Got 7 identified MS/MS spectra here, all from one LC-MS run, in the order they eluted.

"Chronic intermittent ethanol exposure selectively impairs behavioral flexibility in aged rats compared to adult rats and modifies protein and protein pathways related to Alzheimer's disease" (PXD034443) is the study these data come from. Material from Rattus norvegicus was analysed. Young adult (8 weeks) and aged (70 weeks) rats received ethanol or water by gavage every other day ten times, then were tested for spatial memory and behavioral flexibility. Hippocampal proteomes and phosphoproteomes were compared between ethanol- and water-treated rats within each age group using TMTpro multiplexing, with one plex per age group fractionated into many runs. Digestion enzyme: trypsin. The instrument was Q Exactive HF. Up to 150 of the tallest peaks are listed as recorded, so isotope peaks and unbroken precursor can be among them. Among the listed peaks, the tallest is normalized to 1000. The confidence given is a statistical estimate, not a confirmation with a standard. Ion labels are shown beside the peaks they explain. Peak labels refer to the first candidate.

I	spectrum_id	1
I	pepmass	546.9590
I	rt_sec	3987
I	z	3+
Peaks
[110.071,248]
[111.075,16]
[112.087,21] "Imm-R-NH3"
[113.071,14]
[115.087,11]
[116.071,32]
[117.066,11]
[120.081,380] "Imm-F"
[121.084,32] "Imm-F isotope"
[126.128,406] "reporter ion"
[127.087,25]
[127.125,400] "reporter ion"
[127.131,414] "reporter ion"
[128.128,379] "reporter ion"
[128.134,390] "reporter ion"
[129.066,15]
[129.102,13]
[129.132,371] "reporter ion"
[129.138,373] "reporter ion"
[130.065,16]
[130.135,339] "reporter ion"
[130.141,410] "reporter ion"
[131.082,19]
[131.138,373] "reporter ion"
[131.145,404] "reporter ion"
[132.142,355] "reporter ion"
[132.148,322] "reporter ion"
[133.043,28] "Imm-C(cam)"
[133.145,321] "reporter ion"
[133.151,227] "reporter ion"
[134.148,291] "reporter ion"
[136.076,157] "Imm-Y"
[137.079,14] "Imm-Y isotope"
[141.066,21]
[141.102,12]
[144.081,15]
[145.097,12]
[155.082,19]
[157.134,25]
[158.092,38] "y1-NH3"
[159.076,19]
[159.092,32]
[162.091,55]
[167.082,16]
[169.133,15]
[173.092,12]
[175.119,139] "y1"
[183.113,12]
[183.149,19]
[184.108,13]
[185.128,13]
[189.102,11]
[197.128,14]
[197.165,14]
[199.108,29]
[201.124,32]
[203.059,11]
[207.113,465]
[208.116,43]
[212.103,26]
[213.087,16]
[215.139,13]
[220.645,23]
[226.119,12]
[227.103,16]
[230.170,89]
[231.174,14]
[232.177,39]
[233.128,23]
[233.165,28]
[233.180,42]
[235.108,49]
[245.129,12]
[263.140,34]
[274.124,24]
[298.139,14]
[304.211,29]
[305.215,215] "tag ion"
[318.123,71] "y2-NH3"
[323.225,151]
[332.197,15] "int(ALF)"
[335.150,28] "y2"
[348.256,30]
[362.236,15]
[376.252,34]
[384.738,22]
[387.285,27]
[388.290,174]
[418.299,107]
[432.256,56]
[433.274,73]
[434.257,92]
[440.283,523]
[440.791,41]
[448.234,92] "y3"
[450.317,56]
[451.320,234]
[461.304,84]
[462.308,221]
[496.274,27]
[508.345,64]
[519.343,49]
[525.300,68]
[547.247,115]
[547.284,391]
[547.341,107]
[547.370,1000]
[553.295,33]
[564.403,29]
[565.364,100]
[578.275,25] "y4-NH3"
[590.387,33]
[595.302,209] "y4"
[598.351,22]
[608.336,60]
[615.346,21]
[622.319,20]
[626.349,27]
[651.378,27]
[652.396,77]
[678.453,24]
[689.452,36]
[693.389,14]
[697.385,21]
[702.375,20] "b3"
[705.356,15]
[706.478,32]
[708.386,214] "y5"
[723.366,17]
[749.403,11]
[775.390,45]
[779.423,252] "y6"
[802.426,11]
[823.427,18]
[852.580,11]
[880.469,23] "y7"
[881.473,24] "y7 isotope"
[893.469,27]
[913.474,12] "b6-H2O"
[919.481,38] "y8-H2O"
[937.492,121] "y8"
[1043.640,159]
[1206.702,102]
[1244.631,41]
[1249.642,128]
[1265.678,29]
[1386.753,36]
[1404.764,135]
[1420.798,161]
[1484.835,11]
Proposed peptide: [TMTpro]-SFYGTALFLC[Carbamidomethyl]R (99%)
Precursor mass error: -0.5 ppm
Explained intensity: 53%
Bond coverage: 8 of 10

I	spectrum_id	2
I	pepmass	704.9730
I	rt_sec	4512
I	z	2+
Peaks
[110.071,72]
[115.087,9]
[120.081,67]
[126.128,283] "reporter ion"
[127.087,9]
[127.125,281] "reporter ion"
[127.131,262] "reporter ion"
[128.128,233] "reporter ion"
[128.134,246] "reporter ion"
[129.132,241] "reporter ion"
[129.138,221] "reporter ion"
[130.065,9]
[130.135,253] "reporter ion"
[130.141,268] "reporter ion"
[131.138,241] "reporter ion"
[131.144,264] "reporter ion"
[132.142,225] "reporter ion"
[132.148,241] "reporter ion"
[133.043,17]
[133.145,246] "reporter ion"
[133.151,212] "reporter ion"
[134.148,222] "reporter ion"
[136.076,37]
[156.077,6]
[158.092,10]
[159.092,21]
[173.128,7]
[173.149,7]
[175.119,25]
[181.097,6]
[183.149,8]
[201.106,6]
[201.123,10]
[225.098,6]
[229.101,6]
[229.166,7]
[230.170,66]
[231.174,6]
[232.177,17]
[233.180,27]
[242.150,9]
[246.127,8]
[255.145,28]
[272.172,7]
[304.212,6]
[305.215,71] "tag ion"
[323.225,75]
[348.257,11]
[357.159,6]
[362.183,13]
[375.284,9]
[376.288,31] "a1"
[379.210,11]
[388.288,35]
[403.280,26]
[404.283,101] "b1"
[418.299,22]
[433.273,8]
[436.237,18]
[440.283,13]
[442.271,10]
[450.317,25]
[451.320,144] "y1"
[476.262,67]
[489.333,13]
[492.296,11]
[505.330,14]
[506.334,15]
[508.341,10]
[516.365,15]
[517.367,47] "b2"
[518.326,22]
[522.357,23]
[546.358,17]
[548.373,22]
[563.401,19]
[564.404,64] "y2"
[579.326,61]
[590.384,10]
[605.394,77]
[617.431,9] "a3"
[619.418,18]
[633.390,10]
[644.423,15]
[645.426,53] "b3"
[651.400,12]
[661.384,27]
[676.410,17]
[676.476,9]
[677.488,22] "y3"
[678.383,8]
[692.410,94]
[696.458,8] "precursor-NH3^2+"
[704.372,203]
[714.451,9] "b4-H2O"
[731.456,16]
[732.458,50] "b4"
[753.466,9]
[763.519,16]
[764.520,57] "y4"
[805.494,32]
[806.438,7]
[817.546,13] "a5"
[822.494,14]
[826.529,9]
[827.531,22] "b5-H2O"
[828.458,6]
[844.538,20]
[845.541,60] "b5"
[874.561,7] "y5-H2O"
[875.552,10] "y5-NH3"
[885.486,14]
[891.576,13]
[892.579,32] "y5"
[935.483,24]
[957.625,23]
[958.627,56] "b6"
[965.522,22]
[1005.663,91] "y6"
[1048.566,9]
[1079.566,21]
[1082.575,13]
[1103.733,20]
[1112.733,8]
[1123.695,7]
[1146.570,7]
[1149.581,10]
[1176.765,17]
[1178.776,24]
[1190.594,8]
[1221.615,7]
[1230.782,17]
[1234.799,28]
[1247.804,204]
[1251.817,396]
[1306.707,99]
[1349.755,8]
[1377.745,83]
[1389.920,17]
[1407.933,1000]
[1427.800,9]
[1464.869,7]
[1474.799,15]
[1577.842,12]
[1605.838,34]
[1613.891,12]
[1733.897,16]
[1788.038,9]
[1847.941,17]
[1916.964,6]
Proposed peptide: [TMTpro]-VLQSIIK[TMTpro] (90%) / [TMTpro]-VLQSLLK[TMTpro] (5%)
The sequence fits with Ile and with Leu.
Precursor mass error: +0.3 ppm
Explained intensity: 55%
Bond coverage: 6 of 6

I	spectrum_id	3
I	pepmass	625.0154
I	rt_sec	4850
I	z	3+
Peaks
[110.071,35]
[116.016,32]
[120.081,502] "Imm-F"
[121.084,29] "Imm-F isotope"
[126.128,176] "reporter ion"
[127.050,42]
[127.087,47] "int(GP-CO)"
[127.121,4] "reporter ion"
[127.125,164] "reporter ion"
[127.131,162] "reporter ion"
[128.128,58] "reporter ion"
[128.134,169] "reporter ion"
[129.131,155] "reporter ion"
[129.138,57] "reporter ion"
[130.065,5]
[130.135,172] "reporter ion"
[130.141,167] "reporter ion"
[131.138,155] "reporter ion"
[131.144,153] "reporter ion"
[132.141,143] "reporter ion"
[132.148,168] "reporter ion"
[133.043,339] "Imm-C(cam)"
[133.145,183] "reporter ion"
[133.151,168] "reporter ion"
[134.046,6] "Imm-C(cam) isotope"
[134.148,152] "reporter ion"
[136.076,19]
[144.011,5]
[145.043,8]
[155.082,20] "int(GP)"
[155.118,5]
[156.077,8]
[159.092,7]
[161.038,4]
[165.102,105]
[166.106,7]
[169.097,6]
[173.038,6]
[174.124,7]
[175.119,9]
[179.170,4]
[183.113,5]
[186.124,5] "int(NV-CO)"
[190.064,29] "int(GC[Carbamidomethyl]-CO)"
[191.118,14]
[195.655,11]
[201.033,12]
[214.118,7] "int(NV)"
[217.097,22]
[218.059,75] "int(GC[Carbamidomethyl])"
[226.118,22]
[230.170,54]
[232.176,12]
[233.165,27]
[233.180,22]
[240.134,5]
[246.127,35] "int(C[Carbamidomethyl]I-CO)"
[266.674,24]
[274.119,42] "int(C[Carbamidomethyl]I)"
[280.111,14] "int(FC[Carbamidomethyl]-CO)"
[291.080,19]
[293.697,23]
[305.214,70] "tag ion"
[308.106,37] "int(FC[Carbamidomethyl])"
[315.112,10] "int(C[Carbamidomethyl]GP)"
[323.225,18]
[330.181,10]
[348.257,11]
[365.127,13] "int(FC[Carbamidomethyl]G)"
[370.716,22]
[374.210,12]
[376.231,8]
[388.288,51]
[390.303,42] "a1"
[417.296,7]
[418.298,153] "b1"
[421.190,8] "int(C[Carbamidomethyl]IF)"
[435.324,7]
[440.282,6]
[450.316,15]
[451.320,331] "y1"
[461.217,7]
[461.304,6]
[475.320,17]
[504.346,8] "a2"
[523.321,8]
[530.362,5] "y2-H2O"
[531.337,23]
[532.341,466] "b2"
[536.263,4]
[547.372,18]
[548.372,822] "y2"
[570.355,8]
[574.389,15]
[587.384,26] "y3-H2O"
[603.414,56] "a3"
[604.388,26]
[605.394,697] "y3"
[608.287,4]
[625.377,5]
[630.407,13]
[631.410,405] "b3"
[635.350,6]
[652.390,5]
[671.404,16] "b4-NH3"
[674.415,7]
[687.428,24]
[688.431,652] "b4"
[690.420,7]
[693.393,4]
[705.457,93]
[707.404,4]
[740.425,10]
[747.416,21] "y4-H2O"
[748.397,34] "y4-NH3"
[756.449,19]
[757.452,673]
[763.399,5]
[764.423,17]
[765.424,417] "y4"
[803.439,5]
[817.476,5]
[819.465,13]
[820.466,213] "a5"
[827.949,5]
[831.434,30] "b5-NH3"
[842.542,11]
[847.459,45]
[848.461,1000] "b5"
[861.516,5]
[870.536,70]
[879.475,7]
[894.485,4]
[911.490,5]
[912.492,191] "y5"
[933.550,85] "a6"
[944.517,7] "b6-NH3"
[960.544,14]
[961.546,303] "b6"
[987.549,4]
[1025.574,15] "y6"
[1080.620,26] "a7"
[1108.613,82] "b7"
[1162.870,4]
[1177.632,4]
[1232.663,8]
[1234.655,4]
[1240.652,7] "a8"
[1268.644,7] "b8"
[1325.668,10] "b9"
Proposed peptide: [TMTpro]-INVGC[Carbamidomethyl]IFC[Carbamidomethyl]GPK[TMTpro] (99%)
Precursor mass error: -0.2 ppm
Explained intensity: 83%
Bond coverage: 10 of 10

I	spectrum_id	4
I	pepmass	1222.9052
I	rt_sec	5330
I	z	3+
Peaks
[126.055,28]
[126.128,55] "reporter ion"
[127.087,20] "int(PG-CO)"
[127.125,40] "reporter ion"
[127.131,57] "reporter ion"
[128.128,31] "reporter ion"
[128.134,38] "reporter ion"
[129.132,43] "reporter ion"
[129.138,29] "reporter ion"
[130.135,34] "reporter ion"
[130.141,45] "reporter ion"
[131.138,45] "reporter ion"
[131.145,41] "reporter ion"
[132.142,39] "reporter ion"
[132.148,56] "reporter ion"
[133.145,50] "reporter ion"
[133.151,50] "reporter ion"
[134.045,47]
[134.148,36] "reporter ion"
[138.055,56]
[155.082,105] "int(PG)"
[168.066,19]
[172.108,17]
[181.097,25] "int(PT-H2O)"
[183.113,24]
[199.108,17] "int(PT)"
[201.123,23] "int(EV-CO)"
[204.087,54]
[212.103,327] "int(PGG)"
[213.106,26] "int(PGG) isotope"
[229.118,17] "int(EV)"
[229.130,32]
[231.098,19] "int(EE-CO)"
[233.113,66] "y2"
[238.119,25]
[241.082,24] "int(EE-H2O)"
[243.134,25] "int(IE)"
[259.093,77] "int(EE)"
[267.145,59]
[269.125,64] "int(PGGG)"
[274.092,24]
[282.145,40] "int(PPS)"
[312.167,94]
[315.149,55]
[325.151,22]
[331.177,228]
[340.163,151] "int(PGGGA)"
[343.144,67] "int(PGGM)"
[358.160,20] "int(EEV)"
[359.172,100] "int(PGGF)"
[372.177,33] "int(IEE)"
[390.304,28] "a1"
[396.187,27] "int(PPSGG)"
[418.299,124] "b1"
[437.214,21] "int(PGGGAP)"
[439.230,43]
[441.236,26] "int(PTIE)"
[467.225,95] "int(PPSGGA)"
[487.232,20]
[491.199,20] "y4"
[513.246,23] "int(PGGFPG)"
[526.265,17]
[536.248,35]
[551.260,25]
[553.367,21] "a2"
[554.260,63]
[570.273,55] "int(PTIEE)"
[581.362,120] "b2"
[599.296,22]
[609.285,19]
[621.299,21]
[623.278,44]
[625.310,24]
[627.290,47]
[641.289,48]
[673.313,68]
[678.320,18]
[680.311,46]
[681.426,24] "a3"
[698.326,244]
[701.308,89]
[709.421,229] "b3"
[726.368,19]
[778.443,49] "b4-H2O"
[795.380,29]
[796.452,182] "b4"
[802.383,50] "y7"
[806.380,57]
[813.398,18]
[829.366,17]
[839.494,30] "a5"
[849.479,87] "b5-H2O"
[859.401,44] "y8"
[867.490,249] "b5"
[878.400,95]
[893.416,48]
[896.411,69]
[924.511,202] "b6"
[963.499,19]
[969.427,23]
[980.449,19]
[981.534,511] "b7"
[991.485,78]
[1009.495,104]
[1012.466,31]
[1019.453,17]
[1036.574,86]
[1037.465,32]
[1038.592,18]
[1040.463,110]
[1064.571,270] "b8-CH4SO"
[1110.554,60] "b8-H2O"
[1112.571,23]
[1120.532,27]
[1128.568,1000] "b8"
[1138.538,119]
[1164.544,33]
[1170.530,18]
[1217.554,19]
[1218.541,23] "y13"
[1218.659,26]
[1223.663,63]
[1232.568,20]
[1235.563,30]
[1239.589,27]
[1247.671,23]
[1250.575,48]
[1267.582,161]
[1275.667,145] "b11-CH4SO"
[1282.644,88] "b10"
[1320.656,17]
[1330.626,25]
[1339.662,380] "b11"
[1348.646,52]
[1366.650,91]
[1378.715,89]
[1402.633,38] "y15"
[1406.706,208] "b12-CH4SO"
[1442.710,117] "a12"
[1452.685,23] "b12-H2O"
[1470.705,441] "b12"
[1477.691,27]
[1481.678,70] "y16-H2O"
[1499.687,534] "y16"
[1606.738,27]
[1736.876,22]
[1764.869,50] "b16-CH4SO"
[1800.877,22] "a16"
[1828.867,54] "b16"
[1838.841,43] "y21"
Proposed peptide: [TMTpro]-LYQSAGGM[Oxidation]PGGMPGGFPGGGAPPSGGASSGPTIEEVD (99%)
Precursor mass error: -0.0 ppm
Explained intensity: 68%
Bond coverage: 19 of 36

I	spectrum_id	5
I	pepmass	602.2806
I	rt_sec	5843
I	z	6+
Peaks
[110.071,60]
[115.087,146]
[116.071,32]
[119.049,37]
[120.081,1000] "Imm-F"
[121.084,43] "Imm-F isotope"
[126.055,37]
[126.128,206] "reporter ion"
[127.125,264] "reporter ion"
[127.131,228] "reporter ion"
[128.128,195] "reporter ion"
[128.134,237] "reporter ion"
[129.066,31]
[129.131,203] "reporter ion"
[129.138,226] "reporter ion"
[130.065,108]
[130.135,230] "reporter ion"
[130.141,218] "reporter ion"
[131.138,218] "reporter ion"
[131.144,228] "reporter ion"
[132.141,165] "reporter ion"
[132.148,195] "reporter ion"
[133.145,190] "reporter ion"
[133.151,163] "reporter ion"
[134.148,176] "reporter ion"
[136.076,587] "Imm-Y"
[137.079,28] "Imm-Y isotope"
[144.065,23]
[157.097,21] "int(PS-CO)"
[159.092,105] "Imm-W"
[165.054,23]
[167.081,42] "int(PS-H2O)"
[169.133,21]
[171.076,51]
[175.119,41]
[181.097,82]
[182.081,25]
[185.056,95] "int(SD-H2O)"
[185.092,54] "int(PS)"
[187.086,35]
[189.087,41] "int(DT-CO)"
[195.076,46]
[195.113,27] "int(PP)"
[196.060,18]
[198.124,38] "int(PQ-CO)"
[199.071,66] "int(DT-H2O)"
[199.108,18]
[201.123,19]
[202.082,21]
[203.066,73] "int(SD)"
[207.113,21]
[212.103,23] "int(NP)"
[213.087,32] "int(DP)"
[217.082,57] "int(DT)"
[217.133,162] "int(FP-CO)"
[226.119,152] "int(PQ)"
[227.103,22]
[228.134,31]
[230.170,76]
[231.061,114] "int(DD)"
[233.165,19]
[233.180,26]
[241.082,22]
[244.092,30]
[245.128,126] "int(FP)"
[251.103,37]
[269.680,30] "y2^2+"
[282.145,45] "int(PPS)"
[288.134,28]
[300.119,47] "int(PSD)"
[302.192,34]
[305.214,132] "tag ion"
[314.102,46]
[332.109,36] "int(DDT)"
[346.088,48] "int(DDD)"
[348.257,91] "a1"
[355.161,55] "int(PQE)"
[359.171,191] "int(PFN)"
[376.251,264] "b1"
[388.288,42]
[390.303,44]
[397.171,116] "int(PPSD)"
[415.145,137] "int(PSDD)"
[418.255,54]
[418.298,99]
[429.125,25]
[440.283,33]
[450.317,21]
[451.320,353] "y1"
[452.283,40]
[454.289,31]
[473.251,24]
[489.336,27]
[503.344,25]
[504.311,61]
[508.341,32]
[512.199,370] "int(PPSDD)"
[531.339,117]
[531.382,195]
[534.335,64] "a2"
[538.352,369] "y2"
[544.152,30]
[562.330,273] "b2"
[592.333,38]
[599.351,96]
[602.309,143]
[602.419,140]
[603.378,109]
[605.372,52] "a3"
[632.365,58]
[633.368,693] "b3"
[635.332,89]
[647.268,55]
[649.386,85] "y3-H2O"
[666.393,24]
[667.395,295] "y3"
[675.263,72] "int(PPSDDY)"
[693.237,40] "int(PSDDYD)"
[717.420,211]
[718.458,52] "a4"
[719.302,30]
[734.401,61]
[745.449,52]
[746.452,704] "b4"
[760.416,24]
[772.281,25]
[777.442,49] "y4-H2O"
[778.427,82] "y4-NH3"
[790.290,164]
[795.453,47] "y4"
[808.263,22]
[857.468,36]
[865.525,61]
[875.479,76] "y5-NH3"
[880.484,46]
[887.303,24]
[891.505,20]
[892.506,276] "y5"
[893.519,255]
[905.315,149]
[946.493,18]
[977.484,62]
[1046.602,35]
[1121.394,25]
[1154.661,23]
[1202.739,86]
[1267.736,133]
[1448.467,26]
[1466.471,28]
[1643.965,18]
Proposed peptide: [TMTpro]-AWALFPPSDDYDDTDDDDPFNPQESK[TMTpro] (90%)
Precursor mass error: -0.0 ppm
Explained intensity: 71%
Bond coverage: 9 of 25

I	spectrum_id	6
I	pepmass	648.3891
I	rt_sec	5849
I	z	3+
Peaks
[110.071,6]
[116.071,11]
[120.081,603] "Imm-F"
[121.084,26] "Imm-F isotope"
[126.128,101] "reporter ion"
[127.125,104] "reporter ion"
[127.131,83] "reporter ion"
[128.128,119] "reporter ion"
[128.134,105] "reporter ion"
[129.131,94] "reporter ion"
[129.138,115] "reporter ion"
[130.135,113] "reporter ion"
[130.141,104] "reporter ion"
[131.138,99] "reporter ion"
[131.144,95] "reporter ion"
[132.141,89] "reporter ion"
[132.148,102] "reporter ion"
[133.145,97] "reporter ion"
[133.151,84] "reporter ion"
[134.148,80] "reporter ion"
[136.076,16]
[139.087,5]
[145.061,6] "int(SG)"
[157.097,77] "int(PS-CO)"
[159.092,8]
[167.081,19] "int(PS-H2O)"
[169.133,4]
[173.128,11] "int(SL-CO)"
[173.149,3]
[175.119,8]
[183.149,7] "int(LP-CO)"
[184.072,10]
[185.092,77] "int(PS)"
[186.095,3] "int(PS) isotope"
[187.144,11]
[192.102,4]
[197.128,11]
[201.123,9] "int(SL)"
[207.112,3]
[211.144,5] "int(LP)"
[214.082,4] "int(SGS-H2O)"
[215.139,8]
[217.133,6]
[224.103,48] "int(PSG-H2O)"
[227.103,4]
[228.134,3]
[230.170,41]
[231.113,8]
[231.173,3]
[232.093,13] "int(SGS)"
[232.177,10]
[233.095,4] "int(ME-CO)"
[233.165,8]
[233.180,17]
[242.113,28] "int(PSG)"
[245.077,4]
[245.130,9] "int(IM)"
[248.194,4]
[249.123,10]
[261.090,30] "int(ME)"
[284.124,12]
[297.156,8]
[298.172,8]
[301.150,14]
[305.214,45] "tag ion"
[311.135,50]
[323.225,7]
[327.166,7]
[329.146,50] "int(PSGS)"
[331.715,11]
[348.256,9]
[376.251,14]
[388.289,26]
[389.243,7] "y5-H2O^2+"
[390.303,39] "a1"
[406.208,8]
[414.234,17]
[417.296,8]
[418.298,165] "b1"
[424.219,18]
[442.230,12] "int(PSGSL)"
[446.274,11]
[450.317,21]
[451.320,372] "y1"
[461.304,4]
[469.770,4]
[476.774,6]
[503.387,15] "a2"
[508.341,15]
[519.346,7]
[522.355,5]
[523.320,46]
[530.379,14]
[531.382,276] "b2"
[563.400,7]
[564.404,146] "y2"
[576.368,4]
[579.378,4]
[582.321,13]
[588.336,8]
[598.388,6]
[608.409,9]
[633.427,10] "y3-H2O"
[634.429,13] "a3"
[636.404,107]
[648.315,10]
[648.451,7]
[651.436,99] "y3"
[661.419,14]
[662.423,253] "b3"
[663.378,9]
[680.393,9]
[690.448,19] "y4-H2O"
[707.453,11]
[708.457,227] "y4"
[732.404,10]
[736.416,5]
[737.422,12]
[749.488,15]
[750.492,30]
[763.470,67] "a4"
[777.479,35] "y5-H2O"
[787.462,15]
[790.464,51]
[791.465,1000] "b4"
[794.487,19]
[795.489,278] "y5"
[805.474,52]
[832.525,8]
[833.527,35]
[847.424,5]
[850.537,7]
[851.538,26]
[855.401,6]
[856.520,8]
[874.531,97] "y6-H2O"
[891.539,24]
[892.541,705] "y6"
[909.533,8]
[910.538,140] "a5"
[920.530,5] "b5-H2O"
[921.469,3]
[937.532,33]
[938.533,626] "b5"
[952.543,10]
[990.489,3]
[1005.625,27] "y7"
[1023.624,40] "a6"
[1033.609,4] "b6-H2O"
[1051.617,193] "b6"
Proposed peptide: [TMTpro]-LIMEFLPSGSLK[TMTpro] (99%)
Precursor mass error: -0.2 ppm
Explained intensity: 86%
Bond coverage: 11 of 11

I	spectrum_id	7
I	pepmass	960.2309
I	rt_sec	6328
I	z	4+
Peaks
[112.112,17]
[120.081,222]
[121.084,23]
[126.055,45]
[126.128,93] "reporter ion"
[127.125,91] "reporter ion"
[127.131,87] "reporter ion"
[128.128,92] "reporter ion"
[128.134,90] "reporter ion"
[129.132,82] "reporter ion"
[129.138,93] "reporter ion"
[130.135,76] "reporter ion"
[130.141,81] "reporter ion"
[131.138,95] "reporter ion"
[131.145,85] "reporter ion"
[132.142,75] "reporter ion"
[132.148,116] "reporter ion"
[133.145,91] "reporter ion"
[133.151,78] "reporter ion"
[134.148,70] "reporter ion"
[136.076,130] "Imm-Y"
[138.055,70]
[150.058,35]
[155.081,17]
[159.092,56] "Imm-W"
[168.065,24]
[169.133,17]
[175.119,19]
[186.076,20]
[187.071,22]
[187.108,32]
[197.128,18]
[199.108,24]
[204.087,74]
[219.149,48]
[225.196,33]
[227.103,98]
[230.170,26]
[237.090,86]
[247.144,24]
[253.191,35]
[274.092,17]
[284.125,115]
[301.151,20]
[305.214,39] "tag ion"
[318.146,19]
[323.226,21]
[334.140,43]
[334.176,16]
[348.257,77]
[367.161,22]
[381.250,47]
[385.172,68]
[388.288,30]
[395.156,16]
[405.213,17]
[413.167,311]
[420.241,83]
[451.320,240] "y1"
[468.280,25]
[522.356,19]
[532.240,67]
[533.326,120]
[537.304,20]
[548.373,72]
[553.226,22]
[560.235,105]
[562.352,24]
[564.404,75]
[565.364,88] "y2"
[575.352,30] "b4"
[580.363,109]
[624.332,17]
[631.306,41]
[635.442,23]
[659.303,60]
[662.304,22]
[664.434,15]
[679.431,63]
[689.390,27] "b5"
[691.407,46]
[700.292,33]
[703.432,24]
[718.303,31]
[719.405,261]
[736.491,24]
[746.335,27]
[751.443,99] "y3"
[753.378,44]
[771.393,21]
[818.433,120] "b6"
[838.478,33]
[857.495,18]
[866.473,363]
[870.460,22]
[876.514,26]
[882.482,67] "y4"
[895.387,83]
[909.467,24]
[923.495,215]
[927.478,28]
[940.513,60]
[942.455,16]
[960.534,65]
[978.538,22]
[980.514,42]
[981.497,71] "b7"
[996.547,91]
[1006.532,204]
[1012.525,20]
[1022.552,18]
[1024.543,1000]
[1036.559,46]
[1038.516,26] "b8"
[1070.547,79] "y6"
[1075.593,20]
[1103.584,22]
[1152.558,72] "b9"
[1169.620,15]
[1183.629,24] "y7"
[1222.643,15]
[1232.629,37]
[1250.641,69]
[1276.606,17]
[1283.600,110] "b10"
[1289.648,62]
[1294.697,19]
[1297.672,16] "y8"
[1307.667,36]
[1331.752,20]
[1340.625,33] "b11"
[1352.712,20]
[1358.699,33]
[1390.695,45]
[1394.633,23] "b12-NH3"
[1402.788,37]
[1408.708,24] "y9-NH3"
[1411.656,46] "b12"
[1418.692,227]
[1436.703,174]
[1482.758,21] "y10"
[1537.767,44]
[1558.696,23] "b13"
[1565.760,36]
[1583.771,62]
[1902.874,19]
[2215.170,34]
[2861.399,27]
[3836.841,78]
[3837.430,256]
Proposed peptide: [TMTpro]-GGGVNEYGNMGAM[Oxidation]AVTLAQTLGQNLGMMWNK[TMTpro] (99%)
Precursor mass error: -0.6 ppm
Explained intensity: 28%
Bond coverage: 18 of 30